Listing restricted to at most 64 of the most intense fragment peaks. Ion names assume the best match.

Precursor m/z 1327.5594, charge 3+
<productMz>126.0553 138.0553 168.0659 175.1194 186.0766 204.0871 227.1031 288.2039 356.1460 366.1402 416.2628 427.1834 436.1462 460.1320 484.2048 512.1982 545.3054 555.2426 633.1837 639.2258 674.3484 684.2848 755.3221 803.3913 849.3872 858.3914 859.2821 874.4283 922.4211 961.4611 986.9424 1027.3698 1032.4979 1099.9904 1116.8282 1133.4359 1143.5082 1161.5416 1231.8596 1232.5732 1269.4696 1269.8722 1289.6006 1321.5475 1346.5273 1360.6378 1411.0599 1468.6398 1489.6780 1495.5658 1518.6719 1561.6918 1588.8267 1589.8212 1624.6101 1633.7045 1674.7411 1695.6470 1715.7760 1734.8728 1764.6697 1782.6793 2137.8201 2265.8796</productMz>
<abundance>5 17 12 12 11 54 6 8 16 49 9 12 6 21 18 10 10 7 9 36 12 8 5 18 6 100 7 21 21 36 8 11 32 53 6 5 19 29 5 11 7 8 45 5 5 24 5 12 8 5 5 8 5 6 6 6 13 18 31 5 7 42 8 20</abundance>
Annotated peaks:
mz,ion
175.1194,y1
288.2039,y2
416.2628,y3
545.3054,y4
674.3484,y5
803.3913,y6
874.4283,y7
961.4611,y8
1032.4979,y9
1161.5416,y10
1232.5732,y11
1289.6006,y12
1360.6378,y13
1489.6780,y14
1715.7760,y16
858.3914,y16++
922.4211,y17++
986.9424,y18++
1099.9904,y20++
1143.5082,y21++
1468.6398,y27++
1561.6918,y29++
1674.7411,y31++
1269.8722,y36+++
633.1837,b6
859.2821,b8
1269.4696,b12
1495.5658,b14
1624.6101,b15
1695.6470,b16
1782.6793,b17
2137.8201,b20
2265.8796,b21
1133.4359,b21++
1346.5273,b25++
849.3872,y16-H2O++
1027.3698,b10-H2O
1764.6697,b17-H2O
1321.5475,parent-H2O+++
227.1031,internal-PE
356.1460,internal-PEE
427.1834,internal-PEEA
484.2048,internal-PEEQ
555.2426,internal-PEEAGA
ID: (ac)-MDGDGDPESVSHPEEASPEEQPEEAGAEASAEEEQLR (99%)
PTMs: acetylation on the N-terminus | Molecular formula: C160H242N44O73S | Monoisotopic mass: 3979.6298 Da | Error: +6.7 ppm | Intensity explained: 73% | From protein: F-box only protein 2 (Fbxo2, Q80UW2) | Taxon: Mus musculus | Measured neutral mass: 3979.656 Da | Residues the ladder does not order: D2-D6, P7-E8, S9-V10, S11-H12, P13-E14, P18-E19, P22-E23

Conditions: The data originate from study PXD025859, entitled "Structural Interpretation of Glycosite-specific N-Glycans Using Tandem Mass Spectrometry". Recorded for this sample: organism: Mus musculus; material: brain; treatment: untreated; extract: MAX glycopeptide enrichment. Digestion: trypsin. The peptide ions were fragmented by HCD; the mass spectrometer was Orbitrap Fusion Lumos.